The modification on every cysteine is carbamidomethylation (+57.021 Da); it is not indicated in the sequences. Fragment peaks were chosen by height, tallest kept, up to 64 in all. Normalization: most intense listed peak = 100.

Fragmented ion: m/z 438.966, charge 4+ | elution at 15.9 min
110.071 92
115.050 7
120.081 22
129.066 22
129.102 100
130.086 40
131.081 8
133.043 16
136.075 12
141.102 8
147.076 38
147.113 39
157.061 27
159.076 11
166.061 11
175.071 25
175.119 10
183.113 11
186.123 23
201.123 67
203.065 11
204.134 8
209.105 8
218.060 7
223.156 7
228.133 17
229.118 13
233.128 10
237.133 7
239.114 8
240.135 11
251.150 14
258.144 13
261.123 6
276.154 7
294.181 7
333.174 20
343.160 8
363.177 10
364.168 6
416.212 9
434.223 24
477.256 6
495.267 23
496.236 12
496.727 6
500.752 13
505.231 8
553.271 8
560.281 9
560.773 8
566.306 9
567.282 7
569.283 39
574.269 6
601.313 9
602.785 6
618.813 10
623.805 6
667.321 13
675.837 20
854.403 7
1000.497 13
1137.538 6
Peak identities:
y1 +K 147.113
y2 +E 276.154
y3 +G 333.174
y4 +T 434.223
y8 1000.497
y8^2 500.752
y9^2 +H 569.283
y10^2 +V 618.813
y11^2 +N 675.837
b2 +SS 175.071
y1-18 129.102
y1-17 130.086
y2-18 258.144
y4-18 416.212
y4-17^2 209.105
y5-18 553.271
y9-18^2 560.281
y9-17^2 560.773
y11-17^2 667.321
b2-18 157.061
a2 147.076
internal TG-28 131.081
internal TG 159.076
internal DL-28 201.123
internal SD 203.065
internal IH-28 223.156
internal LN 228.133
internal DL 229.118
internal VH 237.133
internal HT 239.114
internal IH 251.150
internal DLN 343.160
internal HCRI 567.282
immonium H 110.071
immonium C(cam) 133.043
Proposed peptide: SSDLNVHCRIHTGEK, probability 0.99
Mods: only the fixed ones
Monoisotopic mass: 1751.8373 Da
Bond coverage: 9 of 14

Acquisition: Experimental condition: run type: standard. Fragmentation mode: HCD. Source: synthetic peptides.